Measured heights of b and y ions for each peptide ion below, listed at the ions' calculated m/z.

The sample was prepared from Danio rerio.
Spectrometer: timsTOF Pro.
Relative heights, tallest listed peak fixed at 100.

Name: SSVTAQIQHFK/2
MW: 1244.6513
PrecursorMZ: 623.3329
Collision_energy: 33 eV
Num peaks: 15
274.140 51 b3
294.181 51 y2
375.187 44 b4
431.240 100 y3
446.225 44 b5
559.299 38 y4
574.283 49 b6
672.383 69 y5
687.367 24 b7
800.441 19 y6
815.426 27 b8
871.478 40 y7
952.485 28 b9
972.526 56 y8
1071.595 24 y9

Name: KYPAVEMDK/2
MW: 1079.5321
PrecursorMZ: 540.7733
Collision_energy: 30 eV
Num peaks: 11
262.140 19 y2
393.180 62 y3
460.255 18 b4
522.223 34 y4
621.291 55 y5
688.366 8 b6
692.328 19 y6
789.381 100 y7
819.407 15 b7
934.434 34 b8
952.444 16 y8

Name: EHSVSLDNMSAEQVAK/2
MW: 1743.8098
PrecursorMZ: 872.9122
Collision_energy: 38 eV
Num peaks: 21
267.109 33 b2
317.218 12 y3
354.141 35 b3
445.277 61 y4
453.209 100 b4
540.241 31 b5
574.320 32 y5
645.357 39 y6
653.325 26 b6
732.389 65 y7
768.352 43 b7
863.429 53 y8
882.395 33 b8
977.472 36 y9
1013.436 12 b9
1092.499 29 y10
1205.583 17 y11
1292.615 28 y12
1300.547 15 b12
1391.683 47 y13
1527.674 14 b14

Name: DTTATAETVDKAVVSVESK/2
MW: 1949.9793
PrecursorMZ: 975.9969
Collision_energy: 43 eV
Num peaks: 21
234.145 81 y2
318.130 81 b3
363.187 79 y3
389.167 91 b4
462.256 86 y4
490.214 38 b5
549.288 72 y5
561.251 84 b6
648.356 33 y6
690.294 76 b7
747.425 100 y7
791.342 19 b8
818.462 17 y8
890.410 17 b9
946.557 53 y9
1005.437 16 b10
1061.584 40 y10
1133.532 41 b11
1160.652 67 y11
1303.638 17 b13
1402.706 22 b14